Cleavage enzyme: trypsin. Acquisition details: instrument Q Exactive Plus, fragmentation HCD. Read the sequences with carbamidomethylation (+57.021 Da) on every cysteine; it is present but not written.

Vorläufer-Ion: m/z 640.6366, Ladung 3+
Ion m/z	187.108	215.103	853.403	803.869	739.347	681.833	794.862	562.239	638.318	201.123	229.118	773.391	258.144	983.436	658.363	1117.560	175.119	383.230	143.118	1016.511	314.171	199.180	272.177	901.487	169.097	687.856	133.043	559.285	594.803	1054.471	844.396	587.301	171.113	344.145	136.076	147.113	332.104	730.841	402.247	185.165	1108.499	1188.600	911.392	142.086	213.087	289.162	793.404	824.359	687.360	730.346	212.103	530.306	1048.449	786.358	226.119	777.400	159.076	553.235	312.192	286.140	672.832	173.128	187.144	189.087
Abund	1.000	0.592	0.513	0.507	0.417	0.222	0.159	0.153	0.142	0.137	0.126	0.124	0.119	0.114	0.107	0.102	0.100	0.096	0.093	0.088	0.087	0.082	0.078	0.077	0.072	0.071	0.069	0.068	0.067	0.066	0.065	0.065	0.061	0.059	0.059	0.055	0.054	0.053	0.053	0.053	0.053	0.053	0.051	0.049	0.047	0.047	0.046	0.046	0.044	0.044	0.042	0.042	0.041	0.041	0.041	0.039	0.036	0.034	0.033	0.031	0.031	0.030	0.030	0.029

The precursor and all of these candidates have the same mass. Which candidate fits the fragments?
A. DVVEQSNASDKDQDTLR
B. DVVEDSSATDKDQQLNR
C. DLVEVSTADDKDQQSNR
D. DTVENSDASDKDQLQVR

DVVEDSSATDKDQQLNR, option B. The b and y ions that match come to 6 for A, 19 for B, 3 for C and 2 for D.

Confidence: almost certain
Fragment matches:
y1: 175.119
y2: 289.162
y3: 402.247
y4: 530.306
y5: 658.363
y6: 773.391
y7: 901.487
y8: 1016.511
y9: 1117.560
y9++: 559.285
y10: 1188.600
y10++: 594.803
y11++: 638.318
y12++: 681.833
y13++: 739.347
y14++: 803.869
y15++: 853.403
b2: 215.103
b3: 314.171
y12-H2O++: 672.832
y13-H2O++: 730.346
y13-NH3++: 730.841
y14-H2O++: 794.862
y15-H2O++: 844.396
a2: 187.108
internal SA: 159.076
internal VE-CO: 201.123
internal VE: 229.118
internal VED: 344.145